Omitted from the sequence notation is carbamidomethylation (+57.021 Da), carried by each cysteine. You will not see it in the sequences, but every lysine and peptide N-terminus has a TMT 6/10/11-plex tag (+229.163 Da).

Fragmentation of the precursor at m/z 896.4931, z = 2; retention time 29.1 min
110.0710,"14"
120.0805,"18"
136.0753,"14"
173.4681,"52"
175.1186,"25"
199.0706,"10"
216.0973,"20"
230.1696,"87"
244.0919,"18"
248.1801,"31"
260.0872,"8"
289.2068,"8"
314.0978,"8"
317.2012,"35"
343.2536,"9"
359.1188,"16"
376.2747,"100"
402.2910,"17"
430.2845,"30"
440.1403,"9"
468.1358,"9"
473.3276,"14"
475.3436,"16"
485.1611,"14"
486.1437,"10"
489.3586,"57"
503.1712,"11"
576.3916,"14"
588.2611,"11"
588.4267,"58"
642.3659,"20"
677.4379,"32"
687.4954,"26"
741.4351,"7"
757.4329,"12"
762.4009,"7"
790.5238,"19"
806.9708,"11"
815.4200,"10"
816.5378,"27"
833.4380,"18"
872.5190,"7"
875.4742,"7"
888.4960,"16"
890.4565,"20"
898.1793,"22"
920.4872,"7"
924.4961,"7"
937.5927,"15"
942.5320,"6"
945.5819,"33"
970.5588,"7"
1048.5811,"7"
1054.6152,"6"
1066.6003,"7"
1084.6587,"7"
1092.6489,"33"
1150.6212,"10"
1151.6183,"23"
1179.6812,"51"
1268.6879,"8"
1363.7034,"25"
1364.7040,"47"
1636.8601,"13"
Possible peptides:
1. SLPDVQAIYSNVTR	90%
Molecular formula: C76[13C]4H131N20[15N]O25 | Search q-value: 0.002 | Species: Chaetomium thermophilum | Order not fixed by the main ion series: P3-D4, Q6-T13
Ion assignments: 136.08 -> Y immonium, 175.12 -> y1, 230.17 -> whole tag, 289.21 -> a1, 317.20 -> b1, 402.29 -> a2, 430.28 -> b2, 642.37 -> b4, 741.44 -> b5, 1150.62 -> y10

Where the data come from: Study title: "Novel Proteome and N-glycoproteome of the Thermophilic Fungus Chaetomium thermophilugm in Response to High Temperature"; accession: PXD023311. Organism(s): Thermochaetoides thermophila. Conditions of this sample: strain: CGMCC 3.17990; material: mycelium; medium: CCM medium; time: 3 days growth; temperature: 30, 50 and 55 °C mixed in one TMT set; fraction: 1. The peptides come from proteins digested with trypsin. Run on Q Exactive Plus, fragmented with HCD.